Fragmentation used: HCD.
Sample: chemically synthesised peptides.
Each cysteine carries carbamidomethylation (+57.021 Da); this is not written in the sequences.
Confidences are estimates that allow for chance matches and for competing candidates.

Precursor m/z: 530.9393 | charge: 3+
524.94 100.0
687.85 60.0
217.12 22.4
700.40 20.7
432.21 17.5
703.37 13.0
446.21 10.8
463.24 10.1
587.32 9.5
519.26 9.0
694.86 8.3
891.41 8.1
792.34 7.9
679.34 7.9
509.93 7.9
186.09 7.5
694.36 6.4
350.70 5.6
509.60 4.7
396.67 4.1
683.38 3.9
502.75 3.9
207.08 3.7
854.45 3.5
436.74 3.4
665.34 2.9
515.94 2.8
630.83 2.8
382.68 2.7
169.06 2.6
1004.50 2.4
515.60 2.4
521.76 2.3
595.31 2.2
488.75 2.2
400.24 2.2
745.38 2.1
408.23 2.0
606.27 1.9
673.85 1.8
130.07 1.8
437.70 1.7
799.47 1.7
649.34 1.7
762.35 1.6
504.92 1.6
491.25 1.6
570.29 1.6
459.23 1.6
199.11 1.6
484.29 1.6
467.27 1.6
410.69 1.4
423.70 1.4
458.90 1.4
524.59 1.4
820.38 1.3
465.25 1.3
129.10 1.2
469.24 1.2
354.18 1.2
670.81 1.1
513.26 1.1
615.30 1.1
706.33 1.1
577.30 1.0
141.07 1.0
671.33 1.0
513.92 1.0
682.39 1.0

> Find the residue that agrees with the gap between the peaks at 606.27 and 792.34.
With a residue mass of 186.08, tryptophan (W) matches the gap of 186.07.

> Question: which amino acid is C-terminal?
Threonine (T).

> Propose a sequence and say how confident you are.
ANPHGEWVLKQNPT
Probability correct: 99%

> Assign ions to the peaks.
b2-NH3 at 169.06 | b2 at 186.09 | y2-H2O at 199.11 | y2 at 217.12 | y6++ at 350.70 | b7++ at 396.67 | y7++ at 400.24 | b8-NH3++ at 437.70 | b8++ at 446.21 | internal LKQN at 484.29 | b9++ at 502.75 | p-H2O+++ at 524.94 | y5-NH3 at 570.29 | y10-H2O++ at 577.30 | y5 at 587.32 | b6 at 606.27 | b11++ at 630.83 | b12-NH3++ at 679.34 | y6-H2O at 682.39 | y6-NH3 at 683.38 | b12++ at 687.85 | y12-H2O++ at 694.36 | y12-NH3++ at 694.86 | y6 at 700.40 | y12++ at 703.37 | internal PHGEWV at 706.33 | b7 at 792.34 | y7 at 799.47 | b8 at 891.41 | b9 at 1004.50